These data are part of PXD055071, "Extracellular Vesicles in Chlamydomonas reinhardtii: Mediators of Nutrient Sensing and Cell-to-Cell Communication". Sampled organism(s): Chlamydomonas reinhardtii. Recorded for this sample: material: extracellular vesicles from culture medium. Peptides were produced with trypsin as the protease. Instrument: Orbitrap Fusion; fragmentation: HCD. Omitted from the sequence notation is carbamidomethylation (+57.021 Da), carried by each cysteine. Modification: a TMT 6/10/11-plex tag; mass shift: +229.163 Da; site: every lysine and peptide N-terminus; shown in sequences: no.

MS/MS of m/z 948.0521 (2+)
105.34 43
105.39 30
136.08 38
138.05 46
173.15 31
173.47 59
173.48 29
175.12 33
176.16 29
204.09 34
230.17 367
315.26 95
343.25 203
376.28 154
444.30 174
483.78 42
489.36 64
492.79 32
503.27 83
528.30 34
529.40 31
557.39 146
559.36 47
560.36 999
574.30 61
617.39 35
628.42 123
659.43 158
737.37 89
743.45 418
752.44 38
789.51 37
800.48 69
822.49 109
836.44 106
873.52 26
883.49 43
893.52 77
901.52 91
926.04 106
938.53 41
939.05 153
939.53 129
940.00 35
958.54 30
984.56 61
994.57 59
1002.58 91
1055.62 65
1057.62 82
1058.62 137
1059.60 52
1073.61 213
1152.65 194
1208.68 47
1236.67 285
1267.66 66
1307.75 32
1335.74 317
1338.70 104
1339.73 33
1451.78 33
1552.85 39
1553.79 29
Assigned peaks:
ion	m/z
y1+	376.28
y3+	560.36
y4+	659.43
y5+	822.49
y6+	893.52
y7+	994.57
y9+	1152.65
y10+	1267.66
y11+	1338.70
y12+	1451.78
y13+	1552.85
b1+	343.25
b2+	444.30
b3+	557.39
b4+	628.42
b5+	743.45
b6+	800.48
b7+	901.52
b8+	1002.58
b9+	1073.61
b10+	1236.67
b11+	1335.74
b8-H2O+	984.56
a1+	315.26
a3+	529.40
a7+	873.52
a10+	1208.68
a11+	1307.75
precursor-H2O++	939.05
precursor-NH3++	939.53
Imm-Y	136.08
whole tag	230.17
Peptide matches:
* LTLADGTTAYVPSK [0.99]
Calculated mass: 1894.0817 Da | Backbone bonds with an ion: 12 of 13 | Observed mass: 1894.090 Da